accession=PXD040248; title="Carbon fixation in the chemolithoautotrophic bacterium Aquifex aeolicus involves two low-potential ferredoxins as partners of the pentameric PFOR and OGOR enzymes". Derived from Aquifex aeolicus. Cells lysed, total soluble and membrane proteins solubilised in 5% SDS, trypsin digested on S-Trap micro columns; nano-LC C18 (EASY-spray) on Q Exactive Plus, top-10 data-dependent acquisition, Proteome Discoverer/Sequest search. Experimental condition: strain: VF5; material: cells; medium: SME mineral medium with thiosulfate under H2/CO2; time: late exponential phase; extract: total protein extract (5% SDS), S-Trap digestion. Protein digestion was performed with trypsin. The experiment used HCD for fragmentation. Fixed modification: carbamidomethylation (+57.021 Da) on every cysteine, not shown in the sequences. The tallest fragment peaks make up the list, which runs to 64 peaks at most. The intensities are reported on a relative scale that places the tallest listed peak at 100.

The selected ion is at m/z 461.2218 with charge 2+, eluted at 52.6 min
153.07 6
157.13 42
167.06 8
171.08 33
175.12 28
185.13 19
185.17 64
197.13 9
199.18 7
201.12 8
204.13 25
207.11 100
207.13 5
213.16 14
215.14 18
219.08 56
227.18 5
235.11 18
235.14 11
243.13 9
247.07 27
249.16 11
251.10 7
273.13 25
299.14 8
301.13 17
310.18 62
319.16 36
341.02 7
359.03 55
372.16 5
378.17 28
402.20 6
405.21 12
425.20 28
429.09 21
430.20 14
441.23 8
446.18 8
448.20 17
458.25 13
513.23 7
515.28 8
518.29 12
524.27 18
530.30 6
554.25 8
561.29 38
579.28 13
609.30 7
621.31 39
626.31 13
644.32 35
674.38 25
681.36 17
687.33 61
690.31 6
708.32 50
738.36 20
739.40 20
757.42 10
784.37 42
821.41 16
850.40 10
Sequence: AYYVDYK
How sure: near certain, 99%
Competing matches: none close
Modified residues: none
Formula: C45H60N8O13
Calculated mass: 920.4280 Da
Share of listed intensity explained: 24%
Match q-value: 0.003
Protein: Superoxide dismutase [Fe] (sodB, O67470)
Protein positions: 169-175
Species: Aquifex aeolicus
Neutral mass: 920.429 Da
Specificity: one end was not made by the enzyme
Peaks accounted for: 207.11 is a2, 235.11 is b2, 310.18 is y2, 378.17 is int YVD, 425.20 is y3, 524.27 is y4, 687.33 is y5, 850.40 is y6